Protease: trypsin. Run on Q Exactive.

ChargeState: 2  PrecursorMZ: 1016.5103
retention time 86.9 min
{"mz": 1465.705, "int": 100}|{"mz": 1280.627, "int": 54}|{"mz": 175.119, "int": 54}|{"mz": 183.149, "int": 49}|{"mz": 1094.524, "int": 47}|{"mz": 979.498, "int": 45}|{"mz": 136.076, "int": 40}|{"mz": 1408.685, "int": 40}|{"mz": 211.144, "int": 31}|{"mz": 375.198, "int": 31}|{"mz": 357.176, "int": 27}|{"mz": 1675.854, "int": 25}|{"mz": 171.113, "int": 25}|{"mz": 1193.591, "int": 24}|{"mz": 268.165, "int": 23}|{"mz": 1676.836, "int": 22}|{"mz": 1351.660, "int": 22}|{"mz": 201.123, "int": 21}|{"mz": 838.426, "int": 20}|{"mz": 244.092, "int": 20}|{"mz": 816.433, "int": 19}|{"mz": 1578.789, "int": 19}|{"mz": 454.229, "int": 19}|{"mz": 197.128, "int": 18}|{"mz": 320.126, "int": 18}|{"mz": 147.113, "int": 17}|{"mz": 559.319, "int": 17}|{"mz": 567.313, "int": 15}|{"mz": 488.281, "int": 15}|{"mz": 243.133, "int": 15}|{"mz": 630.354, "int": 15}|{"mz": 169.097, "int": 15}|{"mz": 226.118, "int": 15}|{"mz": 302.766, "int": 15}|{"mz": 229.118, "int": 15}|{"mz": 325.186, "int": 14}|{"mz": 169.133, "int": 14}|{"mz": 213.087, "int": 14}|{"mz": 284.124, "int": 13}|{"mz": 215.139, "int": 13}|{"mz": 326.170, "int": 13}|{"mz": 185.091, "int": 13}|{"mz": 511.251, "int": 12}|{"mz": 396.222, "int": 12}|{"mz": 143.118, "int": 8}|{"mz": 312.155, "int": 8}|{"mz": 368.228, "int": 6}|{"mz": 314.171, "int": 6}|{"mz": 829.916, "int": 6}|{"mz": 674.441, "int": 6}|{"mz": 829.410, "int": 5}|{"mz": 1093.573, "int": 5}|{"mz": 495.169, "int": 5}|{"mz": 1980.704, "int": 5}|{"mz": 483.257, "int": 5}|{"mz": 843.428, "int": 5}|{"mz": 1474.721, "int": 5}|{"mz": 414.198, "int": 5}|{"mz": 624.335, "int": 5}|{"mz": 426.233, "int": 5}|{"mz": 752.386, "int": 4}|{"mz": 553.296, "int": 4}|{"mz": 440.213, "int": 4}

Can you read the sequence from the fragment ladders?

Precursor at m/z 1016.5103 and 2+, hence neutral mass 2031.006 Da.

y-ion ladder, read starting at the C-terminus, from H2O plus a proton (19.018):
y1 175.119: +156.101 = R
y3 375.198: +200.079 = maybe A + E, or C + P; order not shown
y4 488.281: +113.083 = L/I
y5 559.319: +71.038 = A
y6 630.354: +71.035 = A
y7 816.433: +186.079 = W
y8 979.498: +163.065 = Y
y9 1094.524: +115.026 = D
y10 1193.591: +99.067 = V
y11 1280.627: +87.036 = S
y12 1351.660: +71.033 = A
y13 1408.685: +57.025 = G
y14 1465.705: +57.020 = G
y15 1578.789: +113.084 = L/I
y16 1675.854: +97.065 = P
Remainder from the last y ion to MH+: 356.16 = a stretch that the mass alone does not identify

b ladder (N-terminus first), start = proton (1.007):
b2 171.113: +170.106 = maybe A + V, or G + L/I; order not shown
b? 357.176: +186.063 = maybe W, or A + D, or E + G; order not shown
b? 454.229: +97.053 = P
b? 567.313: +113.084 = L/I
b? 624.335: +57.022 = G
b? 752.386: +128.051 = maybe Q, or A + G; order not shown

Reading, N- to C-terminus: [gap 170.106][gap 186.063]PLGGASVDYWAAL[gap 200.079]R (unresolved stretches are given as masses). L = Leu or Ile.

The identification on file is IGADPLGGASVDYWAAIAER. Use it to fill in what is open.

IG weighs 170.106, for the gap of 170.106.
AD weighs 186.064, for the gap of 186.063.
AE weighs 200.080, for the gap of 200.079.
Calculated mass 2031.006 Da; observed 2031.006 Da.

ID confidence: 0.99
Identified fragments: y1+ +R 175.119, y3+ +AE 375.198, y4+ +I 488.281, y5+ +A 559.319, y6+ +A 630.354, y7+ +W 816.433, y8+ +Y 979.498, y9+ +D 1094.524, y10+ +V 1193.591, y11+ +S 1280.627, y12+ +A 1351.660, y13+ +G 1408.685, y14+ +G 1465.705, y15+ +L 1578.789, y16+ +P 1675.854, y16++ 838.426, b2+ +IG 171.113, b4+ +AD 357.176, b5+ +P 454.229, b6+ +L 567.313, b7+ +G 624.335, b9+ +GA 752.386, y16-NH3++ 829.916, a2+ 143.118, a5+ 426.233, internal PL-CO 183.149, internal DP-CO 185.091, internal PL 211.144, internal DP 213.087, internal GAD 244.092, internal PLG 268.165, internal ADP 284.124, internal IAE 314.171, internal PLGG 325.186, internal DPL 326.170, internal PLGGA 396.222, internal PLGGAS 483.257, immonium Y 136.076